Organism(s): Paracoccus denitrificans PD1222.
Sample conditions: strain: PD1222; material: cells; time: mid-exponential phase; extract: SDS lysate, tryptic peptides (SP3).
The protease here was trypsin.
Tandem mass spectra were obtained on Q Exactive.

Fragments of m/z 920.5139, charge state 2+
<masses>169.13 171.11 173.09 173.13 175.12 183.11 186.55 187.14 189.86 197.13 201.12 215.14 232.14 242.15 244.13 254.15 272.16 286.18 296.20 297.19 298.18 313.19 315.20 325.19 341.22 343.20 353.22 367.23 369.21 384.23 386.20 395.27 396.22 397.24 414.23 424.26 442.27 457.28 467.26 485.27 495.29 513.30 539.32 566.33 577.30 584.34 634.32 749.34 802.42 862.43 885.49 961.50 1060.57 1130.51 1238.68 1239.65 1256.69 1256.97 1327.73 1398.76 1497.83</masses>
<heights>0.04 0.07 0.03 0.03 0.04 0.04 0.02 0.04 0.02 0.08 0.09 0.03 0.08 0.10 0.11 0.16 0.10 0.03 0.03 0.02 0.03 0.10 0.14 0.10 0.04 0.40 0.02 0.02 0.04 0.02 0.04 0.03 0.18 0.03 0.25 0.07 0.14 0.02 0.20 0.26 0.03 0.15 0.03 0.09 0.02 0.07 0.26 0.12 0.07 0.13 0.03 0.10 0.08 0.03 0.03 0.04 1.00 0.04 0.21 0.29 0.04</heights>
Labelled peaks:
- 577.30: y(6)
- 634.32: y(7) +G
- 749.34: y(8) +D
- 862.43: y(9) +L
- 961.50: y(10) +V
- 1060.57: y(11) +V
- 1256.69: y(13) +PV
- 1327.73: y(14) +A
- 1398.76: y(15) +A
- 1497.83: y(16) +V
- 201.12: b(2) +VT
- 272.16: b(3) +A
- 343.20: b(4) +A
- 442.27: b(5) +V
- 513.30: b(6) +A
- 584.34: b(7) +A
- 1238.68: y(13)-H2O
- 1239.65: y(13)-NH3
- 183.11: b(2)-H2O
- 254.15: b(3)-H2O
- 325.19: b(4)-H2O
- 424.26: b(5)-H2O
- 495.29: b(6)-H2O
- 566.33: b(7)-H2O
- 173.13: a(2)
- 169.13: int(PV-CO)
- 171.11: int(AV)
- 173.09: int(TA)
- 197.13: int(PV)
- 242.15: int(AAV)
- 244.13: int(TAA)
- 296.20: int(PVV)
- 313.19: int(AAVA)
- 367.23: int(APVV)
- 395.27: int(PVVV)
What it could be:
1) VTAAVAAPVVVLDGNTGSAK - 0.99
Modified residues: none | Chemical formula: C80H138N22O27 | Monoisotopic mass: 1839.0102 Da | Cleavages seen: 12 of 19 | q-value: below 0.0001 | Protein's organism: Paracoccus denitrificans